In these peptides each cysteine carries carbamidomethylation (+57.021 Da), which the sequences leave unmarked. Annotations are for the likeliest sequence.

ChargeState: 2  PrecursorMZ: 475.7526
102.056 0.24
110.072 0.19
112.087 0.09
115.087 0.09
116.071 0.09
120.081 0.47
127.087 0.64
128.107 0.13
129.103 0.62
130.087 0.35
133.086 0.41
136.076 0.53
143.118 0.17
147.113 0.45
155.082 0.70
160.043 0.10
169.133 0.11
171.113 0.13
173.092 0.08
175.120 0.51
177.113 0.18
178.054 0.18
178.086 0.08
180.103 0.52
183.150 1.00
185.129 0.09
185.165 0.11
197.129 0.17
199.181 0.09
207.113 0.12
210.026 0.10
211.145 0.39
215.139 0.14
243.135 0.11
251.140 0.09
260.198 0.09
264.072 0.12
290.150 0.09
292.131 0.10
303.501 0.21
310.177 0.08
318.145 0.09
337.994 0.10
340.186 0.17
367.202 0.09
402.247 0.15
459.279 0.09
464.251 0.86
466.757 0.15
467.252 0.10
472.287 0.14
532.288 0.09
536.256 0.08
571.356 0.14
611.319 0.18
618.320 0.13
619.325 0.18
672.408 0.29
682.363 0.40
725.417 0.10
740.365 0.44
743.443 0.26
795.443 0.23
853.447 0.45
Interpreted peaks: 102.056 -> immonium E; 120.081 -> immonium F; 129.103 -> y1-H2O; 130.087 -> y1-NH3; 136.076 -> immonium Y; 147.113 -> y1; 183.150 -> a2; 211.145 -> b2; 310.177 -> y2; 318.145 -> PGY internal; 340.186 -> b3; 367.202 -> y3; 464.251 -> y4; 466.757 -> prec-H2O++; 611.319 -> y5; 740.365 -> y6; 853.447 -> y7
Possible identities:
1. PLEFPGYK - 99%
PTMs: none
Formula: C47H67N9O12
Precursor mass error: -0.3 ppm
Explained intensity: 44%
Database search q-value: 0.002
From protein: Acetyl-coenzyme A carboxylase carboxyl transferase subunit beta (accD, A0ABT6TE13)
Measured neutral mass: 949.491 Da
Order not shown by the fragments: none

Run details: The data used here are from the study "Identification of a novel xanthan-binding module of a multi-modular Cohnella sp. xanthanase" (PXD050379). Organism: Cohnella sp. Cleaved with trypsin. Tandem mass spectra were obtained on Q Exactive HF by means of HCD fragmentation.